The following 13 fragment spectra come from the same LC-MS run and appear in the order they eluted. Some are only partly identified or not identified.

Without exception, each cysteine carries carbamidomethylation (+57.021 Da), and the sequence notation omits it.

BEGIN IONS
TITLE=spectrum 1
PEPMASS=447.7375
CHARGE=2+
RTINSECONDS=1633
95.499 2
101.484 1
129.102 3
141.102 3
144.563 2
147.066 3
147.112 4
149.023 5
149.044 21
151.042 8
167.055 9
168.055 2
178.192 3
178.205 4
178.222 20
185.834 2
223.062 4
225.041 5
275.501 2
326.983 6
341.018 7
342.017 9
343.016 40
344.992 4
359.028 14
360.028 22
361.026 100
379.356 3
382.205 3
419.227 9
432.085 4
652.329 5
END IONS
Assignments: nothing assigned
Leading candidate: unknown

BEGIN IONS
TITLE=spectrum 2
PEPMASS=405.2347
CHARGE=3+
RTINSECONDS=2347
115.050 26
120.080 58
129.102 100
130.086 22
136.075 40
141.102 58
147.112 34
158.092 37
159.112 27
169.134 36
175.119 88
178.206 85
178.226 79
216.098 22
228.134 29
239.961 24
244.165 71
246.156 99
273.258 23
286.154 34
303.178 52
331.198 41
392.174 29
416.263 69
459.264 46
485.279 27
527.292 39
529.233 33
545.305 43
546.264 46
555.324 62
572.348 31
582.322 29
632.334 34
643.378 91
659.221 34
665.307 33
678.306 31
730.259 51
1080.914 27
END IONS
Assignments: 129.10 [y1-H2O]; 130.09 [y1-NH3]; 147.11 [y1]; 228.13 [b2]; 244.17 [y2]; 331.20 [y3]; 459.26 [y4]; 485.28 [y8-NH3++]; 555.32 [y5-NH3]; 572.35 [y5]; 643.38 [y6]
Leading candidate: INTK[GG]ALQSPK (98%)
Monoisotopic mass: 1212.6826 Da | Precursor mass error: -0.3 ppm | Intensity explained: 30% | Bonds covered: 7 of 9

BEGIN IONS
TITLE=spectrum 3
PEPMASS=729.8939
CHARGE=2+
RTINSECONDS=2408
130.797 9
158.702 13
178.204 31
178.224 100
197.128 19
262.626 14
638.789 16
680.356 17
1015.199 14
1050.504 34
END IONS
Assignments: 197.13 [b2]; 680.36 [y11++]; 1050.50 [y8]
Leading candidate: VPVITSSK[GG]EEQK (80%); else VPVITSSKEEQK[GG] (10%)
Localization is not certain.

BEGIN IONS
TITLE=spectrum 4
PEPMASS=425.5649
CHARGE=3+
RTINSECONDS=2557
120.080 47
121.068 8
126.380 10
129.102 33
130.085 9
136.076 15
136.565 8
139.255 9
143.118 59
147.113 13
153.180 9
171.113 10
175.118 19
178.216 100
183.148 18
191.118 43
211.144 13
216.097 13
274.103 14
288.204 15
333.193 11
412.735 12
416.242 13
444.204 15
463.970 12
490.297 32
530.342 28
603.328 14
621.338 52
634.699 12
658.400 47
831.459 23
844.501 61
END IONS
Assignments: 129.10 [y1-H2O]; 130.09 [y1-NH3]; 143.12 [a2]; 147.11 [y1]; 171.11 [b2]; 274.10 [int. GDT]; 416.24 [y6++]; 444.20 [b5]; 490.30 [y3]; 603.33 [y4-H2O]; 621.34 [y4]; 831.46 [y6]
Leading candidate: AVGDTPIMK[GG]TK (70%)

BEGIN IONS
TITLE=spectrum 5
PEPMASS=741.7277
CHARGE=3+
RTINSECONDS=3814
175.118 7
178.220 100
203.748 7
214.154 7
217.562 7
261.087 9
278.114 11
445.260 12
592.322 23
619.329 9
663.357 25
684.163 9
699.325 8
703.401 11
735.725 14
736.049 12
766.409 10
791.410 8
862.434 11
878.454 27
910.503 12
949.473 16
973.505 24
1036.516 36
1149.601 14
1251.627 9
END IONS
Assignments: nothing assigned
Leading candidate: no confident match

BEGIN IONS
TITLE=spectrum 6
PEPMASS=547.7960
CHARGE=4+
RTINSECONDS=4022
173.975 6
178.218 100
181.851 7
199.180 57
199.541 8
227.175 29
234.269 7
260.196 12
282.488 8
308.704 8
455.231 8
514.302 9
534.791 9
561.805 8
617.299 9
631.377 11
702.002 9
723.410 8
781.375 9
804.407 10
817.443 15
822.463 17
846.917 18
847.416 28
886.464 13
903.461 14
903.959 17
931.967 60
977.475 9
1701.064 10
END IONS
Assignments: 199.18 [a2]; 227.18 [b2]; 260.20 [y2]; 631.38 [y4]; 817.44 [y6]; 846.92 [y13++]; 847.42 [y13++ isotope]; 903.46 [y14++]; 903.96 [y14++ isotope]; 931.97 [y15++]; 977.48 [y7]
Leading candidate: LIVGLMRPPAYCDAK[GG]EIK (90%)
Monoisotopic mass: 2187.1544 Da | Precursor mass error: +0.2 ppm | Intensity explained: 51% | Bonds covered: 8 of 17

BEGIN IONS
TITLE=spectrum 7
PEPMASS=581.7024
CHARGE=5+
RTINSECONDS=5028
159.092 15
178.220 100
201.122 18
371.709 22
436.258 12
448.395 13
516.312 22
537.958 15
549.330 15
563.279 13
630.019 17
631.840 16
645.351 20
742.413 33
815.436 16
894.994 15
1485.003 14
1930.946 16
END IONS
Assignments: nothing assigned
Leading candidate: no confident match

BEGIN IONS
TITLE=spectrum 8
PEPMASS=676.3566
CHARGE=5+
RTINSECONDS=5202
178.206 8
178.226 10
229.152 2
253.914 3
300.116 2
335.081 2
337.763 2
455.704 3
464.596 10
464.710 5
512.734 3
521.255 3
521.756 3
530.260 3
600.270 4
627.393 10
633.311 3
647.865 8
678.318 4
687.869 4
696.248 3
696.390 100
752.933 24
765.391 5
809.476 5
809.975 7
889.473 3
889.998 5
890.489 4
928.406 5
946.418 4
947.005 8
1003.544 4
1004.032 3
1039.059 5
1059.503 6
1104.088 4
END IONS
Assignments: nothing assigned
Leading candidate: no peptide assigned

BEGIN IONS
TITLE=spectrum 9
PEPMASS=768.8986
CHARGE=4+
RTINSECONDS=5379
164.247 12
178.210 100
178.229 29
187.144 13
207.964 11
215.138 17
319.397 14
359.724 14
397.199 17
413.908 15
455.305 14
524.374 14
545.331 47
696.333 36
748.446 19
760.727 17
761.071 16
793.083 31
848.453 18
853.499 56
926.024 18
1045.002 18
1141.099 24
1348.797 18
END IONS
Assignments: nothing assigned
Leading candidate: not identified

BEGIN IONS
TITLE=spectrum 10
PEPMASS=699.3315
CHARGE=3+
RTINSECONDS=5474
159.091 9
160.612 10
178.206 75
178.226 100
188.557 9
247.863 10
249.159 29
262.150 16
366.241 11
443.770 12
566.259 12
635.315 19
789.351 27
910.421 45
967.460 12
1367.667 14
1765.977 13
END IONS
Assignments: nothing assigned
Leading candidate: no peptide assigned

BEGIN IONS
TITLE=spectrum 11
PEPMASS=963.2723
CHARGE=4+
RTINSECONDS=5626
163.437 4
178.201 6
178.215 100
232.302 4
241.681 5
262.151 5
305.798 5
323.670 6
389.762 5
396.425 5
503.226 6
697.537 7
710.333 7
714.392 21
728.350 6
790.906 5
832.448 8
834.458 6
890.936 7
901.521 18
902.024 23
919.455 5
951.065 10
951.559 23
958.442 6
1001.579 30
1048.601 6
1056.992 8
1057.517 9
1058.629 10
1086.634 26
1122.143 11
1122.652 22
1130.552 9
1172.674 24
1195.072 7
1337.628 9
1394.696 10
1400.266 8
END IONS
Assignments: 503.23 [b5]; 714.39 [y6]; 901.52 [y16++]; 902.02 [y16++ isotope]; 951.07 [y17++]; 1001.58 [y18++]; 1086.63 [y20++]; 1122.14 [y21++]; 1122.65 [y21++ isotope]; 1172.67 [y22++]
Leading candidate: SMGNLLEK[GG]ENYLTAGLTVGQVRPLVPLQPVTQNR (60%)

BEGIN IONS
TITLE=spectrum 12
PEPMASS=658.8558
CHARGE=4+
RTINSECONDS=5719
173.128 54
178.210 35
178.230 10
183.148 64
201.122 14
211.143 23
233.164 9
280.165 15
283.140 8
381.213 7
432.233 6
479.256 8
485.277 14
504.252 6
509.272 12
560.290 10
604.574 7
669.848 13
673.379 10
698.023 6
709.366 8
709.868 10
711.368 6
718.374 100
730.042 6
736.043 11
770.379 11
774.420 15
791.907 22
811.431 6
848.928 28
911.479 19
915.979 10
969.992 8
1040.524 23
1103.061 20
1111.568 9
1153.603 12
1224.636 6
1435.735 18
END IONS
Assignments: nothing assigned
Leading candidate: not identified

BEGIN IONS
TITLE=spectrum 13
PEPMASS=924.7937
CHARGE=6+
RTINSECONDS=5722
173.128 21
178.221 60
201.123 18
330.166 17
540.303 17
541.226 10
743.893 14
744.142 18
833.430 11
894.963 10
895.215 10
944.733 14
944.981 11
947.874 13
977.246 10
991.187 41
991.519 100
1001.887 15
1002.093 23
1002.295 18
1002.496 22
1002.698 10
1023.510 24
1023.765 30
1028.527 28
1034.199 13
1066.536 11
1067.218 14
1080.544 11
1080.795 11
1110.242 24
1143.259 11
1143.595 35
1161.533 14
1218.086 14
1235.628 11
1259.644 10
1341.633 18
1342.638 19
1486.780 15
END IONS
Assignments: nothing assigned
Leading candidate: unknown

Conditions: Sample: Homo sapiens. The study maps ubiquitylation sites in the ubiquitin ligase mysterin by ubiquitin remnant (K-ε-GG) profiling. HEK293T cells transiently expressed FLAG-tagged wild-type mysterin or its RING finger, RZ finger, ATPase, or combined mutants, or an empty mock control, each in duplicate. Conditions of this sample: strain: HEK293T; material: cells; genotype: mysterin RING finger mutant (H4014N) overexpression; extract: K-ε-GG ubiquitin remnant peptide enrichment. The peptides result from digestion with trypsin. The instrument was Orbitrap Fusion Lumos, and the fragmentation method was HCD.